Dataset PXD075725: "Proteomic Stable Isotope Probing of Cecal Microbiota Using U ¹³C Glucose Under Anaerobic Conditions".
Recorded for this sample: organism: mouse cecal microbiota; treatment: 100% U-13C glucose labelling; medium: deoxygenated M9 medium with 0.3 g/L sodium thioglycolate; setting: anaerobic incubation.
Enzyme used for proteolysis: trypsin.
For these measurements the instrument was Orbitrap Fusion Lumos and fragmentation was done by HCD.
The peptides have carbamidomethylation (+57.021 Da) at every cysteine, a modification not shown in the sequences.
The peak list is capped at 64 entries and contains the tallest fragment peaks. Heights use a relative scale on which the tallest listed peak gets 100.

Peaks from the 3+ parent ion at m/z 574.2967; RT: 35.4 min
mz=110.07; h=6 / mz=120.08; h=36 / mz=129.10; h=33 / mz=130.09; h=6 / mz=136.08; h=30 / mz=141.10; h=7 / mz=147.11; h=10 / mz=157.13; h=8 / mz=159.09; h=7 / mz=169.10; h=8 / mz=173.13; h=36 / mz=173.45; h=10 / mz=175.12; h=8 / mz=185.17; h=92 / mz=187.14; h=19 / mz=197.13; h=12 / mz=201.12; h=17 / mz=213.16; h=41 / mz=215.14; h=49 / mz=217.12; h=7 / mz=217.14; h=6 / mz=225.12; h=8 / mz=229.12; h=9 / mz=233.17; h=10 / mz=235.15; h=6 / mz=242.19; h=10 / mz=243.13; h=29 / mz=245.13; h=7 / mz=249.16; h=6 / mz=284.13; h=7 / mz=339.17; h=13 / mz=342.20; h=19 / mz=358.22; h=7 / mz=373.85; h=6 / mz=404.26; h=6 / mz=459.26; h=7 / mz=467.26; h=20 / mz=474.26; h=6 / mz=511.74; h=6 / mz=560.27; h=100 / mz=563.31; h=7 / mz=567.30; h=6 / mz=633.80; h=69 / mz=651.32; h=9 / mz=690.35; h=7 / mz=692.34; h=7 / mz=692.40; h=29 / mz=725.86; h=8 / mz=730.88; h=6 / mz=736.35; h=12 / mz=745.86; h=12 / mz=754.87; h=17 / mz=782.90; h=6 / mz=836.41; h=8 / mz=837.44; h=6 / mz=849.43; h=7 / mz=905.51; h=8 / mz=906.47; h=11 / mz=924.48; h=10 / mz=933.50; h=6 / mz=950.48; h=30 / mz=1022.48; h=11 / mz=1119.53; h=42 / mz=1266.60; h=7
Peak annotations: immonium F 120.08 | internal PA-28 141.10 | internal PA 169.10 | y1 175.12 | a2 185.17 | internal VE-28 201.12 | b2 213.16 | internal EI-28 215.14 | internal EI-18 225.12 | internal VE 229.12 | internal EI 243.13 | internal PAD 284.13 | b3 342.20 | y3 404.26 | y9^2 511.74 | y10^2 560.27 | y11^2 633.80 | y12^2 690.35 | y13-18^2 745.86 | y13^2 754.87 | y7 836.41 | y9 1022.48 | y10 1119.53 | y11 1266.60
Peptide call: LVEIFPADTESDKTR, 99%
Formula: C75H121N19O27
Theoretical neutral mass: 1719.8679 Da
Precursor error: +0.2 ppm
Explained intensity: 57%
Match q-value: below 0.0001
Stretches of unproven order: L1-V2, A7-D8, T9-D12, K13-T14